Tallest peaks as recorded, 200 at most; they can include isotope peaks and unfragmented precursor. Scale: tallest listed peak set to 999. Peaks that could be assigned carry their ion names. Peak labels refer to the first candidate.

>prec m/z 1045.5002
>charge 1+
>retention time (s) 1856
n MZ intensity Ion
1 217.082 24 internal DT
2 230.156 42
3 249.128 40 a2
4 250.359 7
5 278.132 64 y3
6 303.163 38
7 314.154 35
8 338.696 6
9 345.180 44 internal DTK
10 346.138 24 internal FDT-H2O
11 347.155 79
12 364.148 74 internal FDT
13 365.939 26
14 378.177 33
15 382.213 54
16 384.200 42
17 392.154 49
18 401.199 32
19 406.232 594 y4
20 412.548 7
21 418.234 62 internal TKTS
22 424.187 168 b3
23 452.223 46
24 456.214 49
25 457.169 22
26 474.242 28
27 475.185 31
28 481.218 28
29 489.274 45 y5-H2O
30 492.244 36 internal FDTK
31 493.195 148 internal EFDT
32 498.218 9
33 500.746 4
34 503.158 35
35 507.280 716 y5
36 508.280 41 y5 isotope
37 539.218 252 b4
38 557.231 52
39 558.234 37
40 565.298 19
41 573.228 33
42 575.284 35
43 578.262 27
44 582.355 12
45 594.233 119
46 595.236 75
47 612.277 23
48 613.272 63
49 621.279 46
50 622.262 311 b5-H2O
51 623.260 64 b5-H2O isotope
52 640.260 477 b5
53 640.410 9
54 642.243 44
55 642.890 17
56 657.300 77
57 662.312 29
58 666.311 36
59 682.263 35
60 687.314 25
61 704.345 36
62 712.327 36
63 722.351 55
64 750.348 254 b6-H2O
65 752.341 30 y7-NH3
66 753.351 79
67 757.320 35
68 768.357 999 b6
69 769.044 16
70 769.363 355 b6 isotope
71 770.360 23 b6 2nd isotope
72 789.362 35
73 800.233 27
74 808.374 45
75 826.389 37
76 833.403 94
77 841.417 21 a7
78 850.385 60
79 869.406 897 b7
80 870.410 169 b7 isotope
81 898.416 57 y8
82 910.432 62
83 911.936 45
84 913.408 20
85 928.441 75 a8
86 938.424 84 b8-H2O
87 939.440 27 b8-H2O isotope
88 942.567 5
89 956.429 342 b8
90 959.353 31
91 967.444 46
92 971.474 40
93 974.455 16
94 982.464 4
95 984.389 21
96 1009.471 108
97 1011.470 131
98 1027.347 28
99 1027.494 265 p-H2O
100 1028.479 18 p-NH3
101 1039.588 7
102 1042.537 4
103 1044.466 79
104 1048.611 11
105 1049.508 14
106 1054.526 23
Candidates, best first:
1. FEFDTKTSA (almost certain, 99%)
Theoretical neutral mass: 1044.4764 Da | Precursor error: +15.8 ppm | Intensity explained: 71% | Bonds covered: 7 of 8 | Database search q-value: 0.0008 | From protein: Ubiquitin carboxyl-terminal hydrolase isozyme L5 (UCHL5, Q9Y5K5) | Position in protein: 149-157 | Order taken from the database: E2-F3

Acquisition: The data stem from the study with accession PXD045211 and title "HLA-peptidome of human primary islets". The sample comes from Homo sapiens. Sample details: material: pancreatic islets; clinical group: non-diabetic donor; treatment: none (untreated); extract: HLA class I-bound peptides (W6/32 immunoprecipitation). The analysis was done without digesting the sample with a protease. The instrument was timsTOF SCP.